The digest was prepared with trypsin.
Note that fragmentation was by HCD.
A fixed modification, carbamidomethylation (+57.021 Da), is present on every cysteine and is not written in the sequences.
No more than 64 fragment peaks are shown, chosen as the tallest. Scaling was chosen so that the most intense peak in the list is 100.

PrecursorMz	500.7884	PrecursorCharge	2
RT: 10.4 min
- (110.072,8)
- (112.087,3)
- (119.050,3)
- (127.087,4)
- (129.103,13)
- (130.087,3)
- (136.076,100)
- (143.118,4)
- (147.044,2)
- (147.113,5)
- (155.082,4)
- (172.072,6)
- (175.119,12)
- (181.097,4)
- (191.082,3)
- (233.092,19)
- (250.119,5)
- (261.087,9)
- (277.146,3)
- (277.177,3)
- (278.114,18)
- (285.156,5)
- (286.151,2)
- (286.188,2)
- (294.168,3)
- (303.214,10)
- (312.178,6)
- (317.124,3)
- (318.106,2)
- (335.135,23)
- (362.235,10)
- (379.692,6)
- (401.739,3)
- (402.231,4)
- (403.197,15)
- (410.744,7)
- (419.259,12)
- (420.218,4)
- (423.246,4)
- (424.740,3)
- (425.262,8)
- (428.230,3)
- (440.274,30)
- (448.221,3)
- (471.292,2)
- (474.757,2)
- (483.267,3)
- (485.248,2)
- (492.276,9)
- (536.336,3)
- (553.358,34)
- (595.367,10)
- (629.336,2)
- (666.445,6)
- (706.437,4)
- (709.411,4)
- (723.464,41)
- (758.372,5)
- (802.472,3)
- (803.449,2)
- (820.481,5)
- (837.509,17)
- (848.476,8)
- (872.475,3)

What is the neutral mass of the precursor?
M = (m/z − 1.00728) × 2 = 999.562 Da.

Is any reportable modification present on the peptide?
No, none.

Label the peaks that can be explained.
147.113: y(1), 303.214: y(2), 440.274: y(3), 553.358: y(4), 666.445: y(5), 723.464: y(6), 362.235: y(6)++, 837.509: y(7), 419.259: y(7)++, 278.114: b(2), 335.135: b(3), 448.221: b(4), 129.103: y(1)-H2O, 130.087: y(1)-NH3, 286.188: y(2)-NH3, 423.246: y(3)-NH3, 536.336: y(4)-NH3, 706.437: y(6)-NH3, 820.481: y(7)-NH3, 410.744: y(7)-NH3++, 261.087: b(2)-NH3, 317.124: b(3)-H2O, 318.106: b(3)-NH3, 250.119: a(2), 492.276: p-NH3++, 172.072: int. NG, 285.156: int. NGL, 294.168: int. HR, 110.072: imm(H), 112.087: imm(R-NH3), 136.076: imm(Y)

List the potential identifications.
YNGLIHRK (0.99)

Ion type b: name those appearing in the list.
b2, b3 and b4.

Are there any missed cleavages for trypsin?
Uncut after R7; total 1.